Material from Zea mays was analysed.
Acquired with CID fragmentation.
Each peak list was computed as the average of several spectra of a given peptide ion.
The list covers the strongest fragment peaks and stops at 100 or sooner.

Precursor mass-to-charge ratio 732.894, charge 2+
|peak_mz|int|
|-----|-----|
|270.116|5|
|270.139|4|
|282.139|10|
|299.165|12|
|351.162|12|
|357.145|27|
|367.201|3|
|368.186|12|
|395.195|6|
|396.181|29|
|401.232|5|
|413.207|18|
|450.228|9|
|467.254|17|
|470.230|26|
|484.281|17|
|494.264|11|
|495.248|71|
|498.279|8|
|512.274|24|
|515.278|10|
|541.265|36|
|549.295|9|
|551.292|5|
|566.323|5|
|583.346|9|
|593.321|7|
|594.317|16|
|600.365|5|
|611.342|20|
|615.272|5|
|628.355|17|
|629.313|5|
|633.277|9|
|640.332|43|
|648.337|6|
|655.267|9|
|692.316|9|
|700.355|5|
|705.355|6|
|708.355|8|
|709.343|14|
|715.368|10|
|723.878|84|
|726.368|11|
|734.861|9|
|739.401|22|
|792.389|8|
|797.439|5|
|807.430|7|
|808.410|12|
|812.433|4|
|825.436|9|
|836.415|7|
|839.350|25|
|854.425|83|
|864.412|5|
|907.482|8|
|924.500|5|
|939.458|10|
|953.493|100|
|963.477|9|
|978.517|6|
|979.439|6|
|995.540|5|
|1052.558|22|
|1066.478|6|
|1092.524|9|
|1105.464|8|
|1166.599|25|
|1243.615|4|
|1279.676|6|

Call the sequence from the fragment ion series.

The precursor, m/z 732.894 with charge state 2+, has neutral mass 1463.773 Da.

y ions in order from the C-terminus, measured from water plus a proton (19.018):
y? 270.116: +251.098 = a gap that fits H + N (order open)
y? 357.145: +87.029 = S
y? 470.230: +113.085 = L/I
y? 541.265: +71.035 = A
y? 640.332: +99.067 = V
y? 739.401: +99.069 = V
y? 854.425: +115.024 = D
y? 953.493: +99.068 = V
y? 1052.558: +99.065 = V
y? 1166.599: +114.041 = N
y? 1279.676: +113.077 = L/I
How far from the last y ion to MH+? 185.10 = a gap that fits G + K (order open)

b series read N-terminus first; origin at a proton (1.007):
b? 299.165: +298.158 = an unassigned stretch
b? 413.207: +114.042 = N
b? 512.274: +99.067 = V
b? 611.342: +99.068 = V
b? 726.368: +115.026 = D
b? 825.436: +99.068 = V
b? 924.500: +99.064 = V
b? 995.540: +71.040 = A

Sequence with mass gaps: [gap 185.10]LNVVDVVALS[gap 251.098]. I and L are not distinguished.

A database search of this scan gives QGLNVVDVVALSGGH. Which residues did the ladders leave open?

- QG: calculated 185.080, observed 185.10
- GGH: calculated 251.102, observed 251.098
Its calculated mass is 1463.773 Da, and the precursor gives 1463.773.

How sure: almost certain
Marked peaks: 270.116 y3, 282.139 b3-17, 299.165 b3, 357.145 y4, 395.195 b4-18, 396.181 b4-17, 413.207 b4, 470.230 y5, 484.281 a5, 494.264 b5-18, 495.248 b5-17, 512.274 b5, 541.265 y6, 583.346 a6, 594.317 b6-17, 611.342 b6, 640.332 y7, 708.355 b7-18, 709.343 b7-17, 723.878 prec-18(2+), 726.368 b7, 739.401 y8, 797.439 a8, 807.430 b8-18, 808.410 b8-17, 825.436 b8, 836.415 y9-18, 854.425 y9, 907.482 b9-17, 924.500 b9, 953.493 y10, 978.517 b10-17, 995.540 b10, 1052.558 y11, 1166.599 y12, 1279.676 y13